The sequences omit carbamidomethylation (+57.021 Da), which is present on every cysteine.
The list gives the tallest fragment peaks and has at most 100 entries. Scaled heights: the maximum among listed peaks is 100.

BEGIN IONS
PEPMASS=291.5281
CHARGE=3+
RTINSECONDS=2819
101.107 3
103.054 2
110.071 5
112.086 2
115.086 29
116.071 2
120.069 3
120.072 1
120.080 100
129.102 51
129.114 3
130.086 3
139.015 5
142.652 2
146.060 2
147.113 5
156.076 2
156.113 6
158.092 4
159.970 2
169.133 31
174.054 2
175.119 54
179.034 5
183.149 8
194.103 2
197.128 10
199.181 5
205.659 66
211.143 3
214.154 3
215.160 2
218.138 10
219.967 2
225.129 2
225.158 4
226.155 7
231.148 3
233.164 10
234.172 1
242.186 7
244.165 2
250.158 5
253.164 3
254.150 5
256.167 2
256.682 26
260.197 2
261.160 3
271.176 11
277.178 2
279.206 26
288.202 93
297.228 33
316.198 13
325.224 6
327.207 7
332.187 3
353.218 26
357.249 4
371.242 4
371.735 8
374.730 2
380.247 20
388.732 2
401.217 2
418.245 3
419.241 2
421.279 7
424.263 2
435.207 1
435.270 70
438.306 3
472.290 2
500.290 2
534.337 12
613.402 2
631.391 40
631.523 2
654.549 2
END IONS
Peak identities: 175.119 y1 +R | 288.202 y2 +I | 435.270 y3 +F | 218.138 y3²⁺ | 534.337 y4 +V | 631.391 y5 +P | 316.198 y5²⁺ | 380.247 y6²⁺ +K | 242.186 b2 +LK | 438.306 b4 +PV | 158.092 y1-NH3 | 271.176 y2-NH3 | 418.245 y3-NH3 | 371.735 y6-NH3²⁺ | 225.158 b2-NH3 | 421.279 b4-NH3 | 211.143 b4-NH3²⁺ | 169.133 int(PV-CO) | 197.128 int(PV) | 226.155 int(KP) | 233.164 int(FI-CO) | 261.160 int(FI) | 325.224 int(KPV) | 472.290 int(KPVF) | 101.107 imm. K | 112.086 imm. R-NH3 | 120.080 imm. F | 129.114 imm. R
Interpretation: LKPVFIR [almost certain, 99%]
Formula: C43H73N11O8
Precursor error: -2.2 ppm
Intensity explained: 58%
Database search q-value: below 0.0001
Measured neutral mass: 871.562 Da
Order not shown by the fragments: none

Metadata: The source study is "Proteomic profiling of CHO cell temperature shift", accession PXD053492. The sample was taken from Cricetulus griseus. Experimental condition: strain: CHO-K1 (monoclonal antibody producing); material: cells; medium: SFM-II; treatment: 37 °C (no shift). The proteins had been digested by trypsin. These are HCD spectra acquired on Orbitrap Eclipse.